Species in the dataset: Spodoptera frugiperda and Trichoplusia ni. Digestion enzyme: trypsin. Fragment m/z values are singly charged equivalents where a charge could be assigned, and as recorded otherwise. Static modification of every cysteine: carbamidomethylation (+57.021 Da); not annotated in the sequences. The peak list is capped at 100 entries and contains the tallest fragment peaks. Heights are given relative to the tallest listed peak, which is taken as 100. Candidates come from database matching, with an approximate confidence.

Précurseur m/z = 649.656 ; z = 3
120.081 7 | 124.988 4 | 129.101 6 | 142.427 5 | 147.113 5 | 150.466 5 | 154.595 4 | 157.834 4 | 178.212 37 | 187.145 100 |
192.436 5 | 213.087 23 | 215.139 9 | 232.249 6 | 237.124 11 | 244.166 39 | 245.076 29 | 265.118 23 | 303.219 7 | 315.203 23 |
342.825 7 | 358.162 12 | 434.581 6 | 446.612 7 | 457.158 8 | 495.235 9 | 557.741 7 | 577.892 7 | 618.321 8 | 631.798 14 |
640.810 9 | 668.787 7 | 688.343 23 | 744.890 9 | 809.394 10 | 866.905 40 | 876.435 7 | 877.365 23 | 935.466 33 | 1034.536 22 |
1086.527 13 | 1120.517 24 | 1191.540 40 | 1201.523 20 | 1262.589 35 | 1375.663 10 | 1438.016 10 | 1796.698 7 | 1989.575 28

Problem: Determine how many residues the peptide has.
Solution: It has 17 residues.

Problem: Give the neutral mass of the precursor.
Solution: 1945.946 Da, obtained as 3 × (m/z − 1.00728).

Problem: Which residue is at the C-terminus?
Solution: K, lysine.

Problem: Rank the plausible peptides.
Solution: TIDEILAADQ[+0.9840]EDESLRK, fairly high

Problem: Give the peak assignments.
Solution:
y1-H2O	129.101
y1	147.113
a2	187.145
b2	215.139
int(DE)	245.076
y2	303.219
int(IDE)	358.162
y11++	631.798
y12++	688.343
y13++	744.890
y14++	809.394
y15++	866.905
y7	876.435
y9	1120.517
y10	1191.540
y11	1262.589
y12	1375.663